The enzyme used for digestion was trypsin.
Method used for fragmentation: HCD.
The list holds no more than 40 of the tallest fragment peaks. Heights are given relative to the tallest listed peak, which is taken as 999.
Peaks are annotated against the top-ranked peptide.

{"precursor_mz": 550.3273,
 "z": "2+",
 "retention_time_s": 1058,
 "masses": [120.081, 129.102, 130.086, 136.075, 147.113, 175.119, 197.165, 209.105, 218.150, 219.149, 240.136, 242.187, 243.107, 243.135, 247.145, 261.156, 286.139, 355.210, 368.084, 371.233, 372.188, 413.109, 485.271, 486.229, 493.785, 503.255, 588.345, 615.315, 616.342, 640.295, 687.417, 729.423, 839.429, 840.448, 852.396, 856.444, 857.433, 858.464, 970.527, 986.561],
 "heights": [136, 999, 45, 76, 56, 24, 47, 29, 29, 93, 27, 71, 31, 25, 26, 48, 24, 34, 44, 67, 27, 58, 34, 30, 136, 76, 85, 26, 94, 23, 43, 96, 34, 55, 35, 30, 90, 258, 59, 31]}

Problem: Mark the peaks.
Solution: y1-H2O at 129.102 | y1-NH3 at 130.086 | y1 at 147.113 | b2 at 242.187 | y2 at 261.156 | b3 at 371.233 | y3-NH3 at 372.188 | y8-NH3^2 at 485.271 | y4-NH3 at 486.229 | y8^2 at 493.785 | y4 at 503.255 | y5 at 616.342 | y6 at 729.423 | y7-H2O at 840.448 | y7 at 858.464 | y8 at 986.561

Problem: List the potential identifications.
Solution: IKELINQNK
How sure: 99%

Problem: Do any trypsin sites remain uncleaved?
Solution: 1, C-terminal to K2.

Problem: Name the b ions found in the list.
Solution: b2 and b3.